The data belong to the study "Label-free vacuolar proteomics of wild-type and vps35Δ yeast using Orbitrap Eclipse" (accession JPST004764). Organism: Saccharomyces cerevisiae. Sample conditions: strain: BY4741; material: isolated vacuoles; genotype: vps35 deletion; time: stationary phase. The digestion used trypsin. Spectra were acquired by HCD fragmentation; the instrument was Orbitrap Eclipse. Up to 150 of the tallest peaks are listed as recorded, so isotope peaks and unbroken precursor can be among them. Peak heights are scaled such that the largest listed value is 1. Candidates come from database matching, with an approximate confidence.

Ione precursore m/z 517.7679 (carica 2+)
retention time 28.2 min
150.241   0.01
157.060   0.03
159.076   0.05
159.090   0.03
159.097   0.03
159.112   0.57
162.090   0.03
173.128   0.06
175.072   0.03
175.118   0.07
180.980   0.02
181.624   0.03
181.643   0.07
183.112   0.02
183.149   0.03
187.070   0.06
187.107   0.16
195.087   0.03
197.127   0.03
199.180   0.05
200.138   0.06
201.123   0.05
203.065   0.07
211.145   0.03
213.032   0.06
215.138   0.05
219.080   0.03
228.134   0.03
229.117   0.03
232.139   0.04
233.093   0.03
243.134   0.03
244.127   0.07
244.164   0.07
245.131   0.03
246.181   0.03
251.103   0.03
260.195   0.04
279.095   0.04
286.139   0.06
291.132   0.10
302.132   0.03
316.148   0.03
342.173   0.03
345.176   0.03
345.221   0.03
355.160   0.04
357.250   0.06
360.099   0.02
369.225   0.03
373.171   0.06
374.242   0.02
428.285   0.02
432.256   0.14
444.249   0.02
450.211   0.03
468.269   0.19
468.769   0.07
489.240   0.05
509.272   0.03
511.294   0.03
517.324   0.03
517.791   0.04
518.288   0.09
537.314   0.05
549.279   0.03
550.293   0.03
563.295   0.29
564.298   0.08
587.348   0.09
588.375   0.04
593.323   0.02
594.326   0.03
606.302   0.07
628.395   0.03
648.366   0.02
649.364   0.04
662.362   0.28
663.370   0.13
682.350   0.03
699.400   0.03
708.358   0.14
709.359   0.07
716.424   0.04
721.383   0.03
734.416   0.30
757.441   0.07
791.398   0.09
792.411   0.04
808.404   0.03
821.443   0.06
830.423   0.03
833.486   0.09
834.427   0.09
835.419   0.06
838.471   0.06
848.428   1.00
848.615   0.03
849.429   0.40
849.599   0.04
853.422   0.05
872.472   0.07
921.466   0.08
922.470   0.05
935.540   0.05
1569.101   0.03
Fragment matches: y1 +R 175.118, y2 +G 232.139, y3 +I 345.221, y4 +S 432.256, y5 +M 563.295, y6 +V 662.362, y7 +E 791.398, y8 +G 848.428, b2 +SV 187.107, b3 +G 244.127, b4 +E 373.171, y8-H2O 830.423, b4-H2O 355.160, a2 159.112, a4 345.176, int(GE-CO) 159.076, int(SI-CO) 173.128, int(SI-H2O) 183.112, int(GE) 187.070, int(SI) 201.123, int(MS) 219.080, int(EV) 229.117, int(VGE) 286.139, b3 isotope 245.131, y5 isotope 564.298, y6 isotope 663.370, y8 isotope 849.429
Leading candidate: SVGEVMSIGR 0.99
Formula: C42H75N13O15S
Precursor error: -1.3 ppm
Cleavages seen: 8 of 9
Protein match: Multifunctional protein URA2 (URA2, P07259)
Residues: 805-814